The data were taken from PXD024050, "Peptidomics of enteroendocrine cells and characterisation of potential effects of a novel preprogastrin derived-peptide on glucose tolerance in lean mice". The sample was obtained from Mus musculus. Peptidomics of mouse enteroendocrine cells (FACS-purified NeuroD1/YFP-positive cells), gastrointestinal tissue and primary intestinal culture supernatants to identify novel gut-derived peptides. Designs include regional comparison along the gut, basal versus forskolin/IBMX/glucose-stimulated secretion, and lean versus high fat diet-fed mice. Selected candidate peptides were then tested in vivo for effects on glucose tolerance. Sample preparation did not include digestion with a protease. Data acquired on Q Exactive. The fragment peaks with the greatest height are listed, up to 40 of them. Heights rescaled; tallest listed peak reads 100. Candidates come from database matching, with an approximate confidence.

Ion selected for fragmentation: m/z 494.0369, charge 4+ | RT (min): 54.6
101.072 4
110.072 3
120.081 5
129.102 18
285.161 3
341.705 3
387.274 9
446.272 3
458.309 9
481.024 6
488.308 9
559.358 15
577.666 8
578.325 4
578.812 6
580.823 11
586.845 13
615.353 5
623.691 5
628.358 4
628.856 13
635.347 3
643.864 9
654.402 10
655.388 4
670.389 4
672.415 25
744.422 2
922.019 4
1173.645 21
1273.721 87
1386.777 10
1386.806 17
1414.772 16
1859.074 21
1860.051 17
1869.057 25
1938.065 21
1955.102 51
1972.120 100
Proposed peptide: NKRSTITSREIQTAVRL - 99%
Molecular formula: C82H149N29O27
Calculated monoisotopic mass: 1972.1178 Da
Intensity explained: 47%
Bond coverage: 11 of 16
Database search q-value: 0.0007
Stretches of unproven order: R3-S4, S8-E10, V15-L17
Peaks accounted for:
101.072  Q immonium
285.161  b5-18^2+
341.705  b6-18^2+
387.274  y3
458.309  y4
559.358  y5
577.666  y15^3+
578.325  b10-18^2+
578.812  b10-17^2+
586.845  y10^2+
628.358  y11-18^2+
628.856  y11-17^2+
635.347  b11-17^2+
643.864  b11^2+
670.389  y6-17
744.422  y13^2+
1173.645  b10
1273.721  y11
1386.777  a12
1386.806  y12
1414.772  b12
1859.074  y16